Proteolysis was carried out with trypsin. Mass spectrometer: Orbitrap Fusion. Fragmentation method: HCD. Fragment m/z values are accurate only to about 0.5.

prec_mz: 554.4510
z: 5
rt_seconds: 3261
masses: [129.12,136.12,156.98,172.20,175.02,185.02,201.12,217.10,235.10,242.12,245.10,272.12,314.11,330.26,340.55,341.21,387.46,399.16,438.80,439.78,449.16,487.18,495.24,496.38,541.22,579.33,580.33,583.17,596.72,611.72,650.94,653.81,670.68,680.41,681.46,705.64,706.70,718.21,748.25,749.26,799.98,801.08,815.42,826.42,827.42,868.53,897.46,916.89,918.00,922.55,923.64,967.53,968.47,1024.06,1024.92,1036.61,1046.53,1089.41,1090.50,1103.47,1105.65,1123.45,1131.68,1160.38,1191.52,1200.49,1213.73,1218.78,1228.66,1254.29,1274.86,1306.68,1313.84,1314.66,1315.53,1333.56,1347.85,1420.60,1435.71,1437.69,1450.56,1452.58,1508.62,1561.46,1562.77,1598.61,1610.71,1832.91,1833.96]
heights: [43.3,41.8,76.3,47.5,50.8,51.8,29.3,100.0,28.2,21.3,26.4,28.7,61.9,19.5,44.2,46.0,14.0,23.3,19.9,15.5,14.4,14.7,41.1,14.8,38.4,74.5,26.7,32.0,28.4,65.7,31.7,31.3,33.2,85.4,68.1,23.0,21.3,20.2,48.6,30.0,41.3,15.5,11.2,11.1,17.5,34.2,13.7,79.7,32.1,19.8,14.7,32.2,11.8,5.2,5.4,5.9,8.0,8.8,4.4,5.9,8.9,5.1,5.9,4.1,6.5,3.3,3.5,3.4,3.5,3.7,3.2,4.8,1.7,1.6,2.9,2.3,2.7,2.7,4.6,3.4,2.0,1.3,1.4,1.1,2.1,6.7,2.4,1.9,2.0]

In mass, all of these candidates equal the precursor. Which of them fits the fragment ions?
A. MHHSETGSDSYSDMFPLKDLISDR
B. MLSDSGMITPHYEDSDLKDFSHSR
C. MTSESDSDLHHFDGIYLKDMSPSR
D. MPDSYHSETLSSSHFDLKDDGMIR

MLSDSGMITPHYEDSDLKDFSHSR, choice B.

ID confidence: 0.99
Assigned peaks: Imm-Y = 136.12; y1-H2O = 156.98; y1 = 175.02; a2 = 217.10; b2 = 245.10; b3-H2O = 314.11; y3 = 399.16; y7²⁺ = 438.80; y8²⁺ = 495.24; y14³⁺ = 579.33; y10²⁺ = 596.72; y15³⁺ = 611.72; y11²⁺ = 653.81; y12²⁺ = 718.21; y6 = 748.25; y6 M+1 = 749.26; y13²⁺ = 799.98; y14²⁺ = 868.53; y15²⁺ = 916.89; y16²⁺ = 967.53; y17²⁺ = 1024.06; y18²⁺ = 1089.41; y10 = 1191.52; y11 = 1306.68; b12-H2O = 1315.53; b12 = 1333.56; y12 = 1435.71; y13 = 1598.61; y15 = 1832.91; y15 M+1 = 1833.96